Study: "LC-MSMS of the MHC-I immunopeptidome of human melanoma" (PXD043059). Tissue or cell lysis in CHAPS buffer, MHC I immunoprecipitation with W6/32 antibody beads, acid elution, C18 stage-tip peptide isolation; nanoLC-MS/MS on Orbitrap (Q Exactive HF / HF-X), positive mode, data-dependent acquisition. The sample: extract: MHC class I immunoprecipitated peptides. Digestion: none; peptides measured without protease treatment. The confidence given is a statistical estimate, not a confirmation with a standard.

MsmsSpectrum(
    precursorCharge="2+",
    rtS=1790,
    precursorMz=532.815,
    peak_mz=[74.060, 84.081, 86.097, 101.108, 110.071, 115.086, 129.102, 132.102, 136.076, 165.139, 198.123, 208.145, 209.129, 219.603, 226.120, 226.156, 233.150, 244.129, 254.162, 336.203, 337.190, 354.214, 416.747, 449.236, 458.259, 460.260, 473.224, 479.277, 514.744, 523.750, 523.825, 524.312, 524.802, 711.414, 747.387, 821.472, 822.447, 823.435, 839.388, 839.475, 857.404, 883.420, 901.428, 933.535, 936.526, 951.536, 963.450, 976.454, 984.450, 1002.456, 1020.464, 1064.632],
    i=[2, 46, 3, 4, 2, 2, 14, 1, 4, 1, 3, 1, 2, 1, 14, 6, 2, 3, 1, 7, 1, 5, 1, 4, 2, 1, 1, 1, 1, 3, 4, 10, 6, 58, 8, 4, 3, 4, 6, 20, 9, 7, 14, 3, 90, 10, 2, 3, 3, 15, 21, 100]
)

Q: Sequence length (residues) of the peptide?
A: Its length is 9 residues.

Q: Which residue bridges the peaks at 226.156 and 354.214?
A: The residue mass of glutamine (Q) is 128.059, which matches the gap of 128.058.

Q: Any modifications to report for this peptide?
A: No modification to report.

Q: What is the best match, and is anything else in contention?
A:
1) KPQPRPQTL, 99%

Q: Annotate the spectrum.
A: y1 = 132.102, y2 = 233.150, y4 = 458.259, y6 = 711.414, y7 = 839.475, y8 = 936.526, b2 = 226.156, b3 = 354.214, b7++ = 416.747, b8 = 933.535, y7-H2O = 821.472, y7-NH3 = 822.447, y8-NH3++ = 460.260, b2-H2O = 208.145, b2-NH3 = 209.129, b3-H2O = 336.203, b3-NH3 = 337.190, a1 = 101.108, internal PQPR = 479.277, Imm-T = 74.060, Imm-K-NH3 = 84.081, Imm-L/I = 86.097